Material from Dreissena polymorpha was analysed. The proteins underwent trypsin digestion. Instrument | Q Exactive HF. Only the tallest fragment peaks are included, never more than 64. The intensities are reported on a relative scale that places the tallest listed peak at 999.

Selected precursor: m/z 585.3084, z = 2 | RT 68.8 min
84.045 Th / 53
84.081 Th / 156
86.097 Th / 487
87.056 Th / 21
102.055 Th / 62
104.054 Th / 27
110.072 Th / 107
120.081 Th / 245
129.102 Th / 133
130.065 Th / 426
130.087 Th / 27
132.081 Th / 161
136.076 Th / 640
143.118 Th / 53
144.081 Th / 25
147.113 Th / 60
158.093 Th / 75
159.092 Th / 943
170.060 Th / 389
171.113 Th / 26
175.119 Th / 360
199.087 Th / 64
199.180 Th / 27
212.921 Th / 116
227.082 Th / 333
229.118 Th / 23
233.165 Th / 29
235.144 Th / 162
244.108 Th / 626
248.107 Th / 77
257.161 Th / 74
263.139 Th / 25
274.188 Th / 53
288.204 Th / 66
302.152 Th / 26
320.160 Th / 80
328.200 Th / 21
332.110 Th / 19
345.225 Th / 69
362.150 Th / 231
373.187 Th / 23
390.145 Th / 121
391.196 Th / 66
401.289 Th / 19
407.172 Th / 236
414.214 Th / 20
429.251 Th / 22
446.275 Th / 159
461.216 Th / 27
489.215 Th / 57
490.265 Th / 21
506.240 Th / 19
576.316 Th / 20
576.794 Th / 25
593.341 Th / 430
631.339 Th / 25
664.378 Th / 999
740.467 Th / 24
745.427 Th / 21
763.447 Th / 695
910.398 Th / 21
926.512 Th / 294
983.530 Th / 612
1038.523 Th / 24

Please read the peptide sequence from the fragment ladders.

Neutral precursor mass: 1168.602 Da, from m/z 585.3084 at charge 2+.

Starting from water plus a proton (19.018), the y series reads from the C-terminus:
y1 175.119: +156.101 = R
y2 274.188: +99.069 = V
y3 345.225: +71.037 = A
y4 446.275: +101.050 = T
y5 593.341: +147.066 = F
y6 664.378: +71.037 = A
y7 763.447: +99.069 = V
y8 926.512: +163.065 = Y
y9 983.530: +57.018 = G
From the end of the y ladder to the whole peptide (MH+): 186.08 = W

From the N-terminus, the b series, with one proton (1.007) as its origin:
b2 244.108: +243.101 = possibly D + Q, or E + N, or G + W (order not shown)
b3 407.172: +163.064 = Y
b4 506.240: +99.068 = V

Record: peptide WGYVAFTAVR, matched; mass 1168.603 Da, calculated.

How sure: 0.99
Fragment annotation: 664.38 is y6, 159.09 is imm(W), 763.45 is y7, 136.08 is imm(Y), 244.11 is b2, 983.53 is y9, 593.34 is y5, 175.12 is y1, 926.51 is y8, 120.08 is imm(F), 407.17 is b3, 235.14 is internal-YV-CO, 446.28 is y4, 320.16 is internal-GYV, 158.09 is y1-NH3, 257.16 is y2-NH3, 345.23 is y3, 391.20 is internal-GYVA, 143.12 is internal-VA-CO, 274.19 is y2, 171.11 is internal-VA, 576.79 is p-NH3++, 263.14 is internal-YV, 429.25 is y4-NH3, 328.20 is y3-NH3, 576.32 is y5-NH3, 506.24 is b4